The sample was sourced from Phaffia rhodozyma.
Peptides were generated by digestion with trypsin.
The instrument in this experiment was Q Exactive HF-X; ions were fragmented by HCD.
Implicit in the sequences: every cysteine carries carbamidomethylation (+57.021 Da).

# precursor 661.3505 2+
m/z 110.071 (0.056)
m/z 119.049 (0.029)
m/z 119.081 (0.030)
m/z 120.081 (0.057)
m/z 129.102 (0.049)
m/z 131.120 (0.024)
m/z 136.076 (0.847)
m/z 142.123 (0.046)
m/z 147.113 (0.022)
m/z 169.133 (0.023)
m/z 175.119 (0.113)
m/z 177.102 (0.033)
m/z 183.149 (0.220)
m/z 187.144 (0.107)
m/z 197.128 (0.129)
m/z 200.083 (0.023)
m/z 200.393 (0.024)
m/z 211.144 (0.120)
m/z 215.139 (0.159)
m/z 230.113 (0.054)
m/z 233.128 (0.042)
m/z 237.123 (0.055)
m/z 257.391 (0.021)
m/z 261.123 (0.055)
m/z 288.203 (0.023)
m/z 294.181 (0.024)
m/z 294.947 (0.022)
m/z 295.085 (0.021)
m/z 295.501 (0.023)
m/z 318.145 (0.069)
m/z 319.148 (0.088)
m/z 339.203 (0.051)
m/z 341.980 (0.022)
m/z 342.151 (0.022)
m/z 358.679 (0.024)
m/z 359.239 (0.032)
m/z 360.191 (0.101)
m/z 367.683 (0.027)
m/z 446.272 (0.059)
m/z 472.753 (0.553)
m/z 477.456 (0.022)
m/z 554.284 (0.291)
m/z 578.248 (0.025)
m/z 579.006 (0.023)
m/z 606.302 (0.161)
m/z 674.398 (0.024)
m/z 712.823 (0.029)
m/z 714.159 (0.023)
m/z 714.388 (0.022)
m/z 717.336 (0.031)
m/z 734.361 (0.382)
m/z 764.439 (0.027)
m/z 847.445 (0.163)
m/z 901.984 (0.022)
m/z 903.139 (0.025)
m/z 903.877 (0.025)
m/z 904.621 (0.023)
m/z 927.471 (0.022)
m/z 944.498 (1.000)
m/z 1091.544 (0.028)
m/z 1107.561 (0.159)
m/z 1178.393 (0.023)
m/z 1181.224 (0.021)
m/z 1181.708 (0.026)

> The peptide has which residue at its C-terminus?
Arginine (R).

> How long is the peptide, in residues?
It has 11 residues.

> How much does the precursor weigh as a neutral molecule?
From (m/z − 1.00728) × 2 we get 1320.686 Da.

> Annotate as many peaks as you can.
* 136.076 = imm. Y
* 175.119 = y1
* 183.149 = internal PI-CO
* 187.144 = a2
* 197.128 = b2-H2O
* 211.144 = internal PI
* 215.139 = b2
* 233.128 = internal YP-CO
* 261.123 = internal YP
* 288.203 = y2
* 339.203 = internal PIQ
* 358.679 = y6-H2O++
* 359.239 = y3
* 360.191 = b3-H2O
* 367.683 = y6++
* 446.272 = y4
* 472.753 = y8++
* 554.284 = y9++
* 606.302 = y5
* 717.336 = y6-NH3
* 734.361 = y6
* 847.445 = y7
* 927.471 = y8-NH3
* 944.498 = y8
* 1107.561 = y9

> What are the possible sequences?
LTYPIQCSALR (prob. 99%)

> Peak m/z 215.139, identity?
m/z 215.139 is due to b2, that is, the first 2 residues (LT), charge 1+.